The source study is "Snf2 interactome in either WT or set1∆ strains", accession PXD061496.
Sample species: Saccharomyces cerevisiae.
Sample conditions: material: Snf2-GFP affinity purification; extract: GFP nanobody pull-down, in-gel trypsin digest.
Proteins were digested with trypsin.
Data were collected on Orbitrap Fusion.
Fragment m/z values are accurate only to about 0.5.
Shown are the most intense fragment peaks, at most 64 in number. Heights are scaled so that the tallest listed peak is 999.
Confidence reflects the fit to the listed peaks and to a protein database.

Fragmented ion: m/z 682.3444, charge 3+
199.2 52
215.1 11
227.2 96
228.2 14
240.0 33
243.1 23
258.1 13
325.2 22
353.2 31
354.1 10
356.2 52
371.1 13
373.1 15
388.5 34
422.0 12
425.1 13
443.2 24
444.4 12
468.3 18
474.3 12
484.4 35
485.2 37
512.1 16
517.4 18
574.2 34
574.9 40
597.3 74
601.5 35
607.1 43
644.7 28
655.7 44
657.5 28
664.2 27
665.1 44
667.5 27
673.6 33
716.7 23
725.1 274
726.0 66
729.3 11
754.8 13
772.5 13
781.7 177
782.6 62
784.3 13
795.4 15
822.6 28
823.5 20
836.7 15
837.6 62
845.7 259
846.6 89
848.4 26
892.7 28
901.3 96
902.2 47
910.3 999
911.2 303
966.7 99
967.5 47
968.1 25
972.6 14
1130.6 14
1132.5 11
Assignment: ILEQIDE(+57.02)NWSKEDLQK, 0.70; alternatively ILEQID(+57.02)ENWSKEDLQK, 0.10
These differ only in where the modification sits.
Observed mass: 2044.011 Da
Assigned peaks under the best match: y14++ = 910.3; y11++ = 725.1; y13++ = 845.7; y12++ = 781.7; y15++ = 966.7; b2 = 227.2; y14-H2O++ or y14-NH3++ = 901.3; b5 = 597.3; b3 = 356.2; a2 = 199.2; y4-H2O = 485.2; b4 = 484.4; y9++ = 574.2; y10++ = 667.5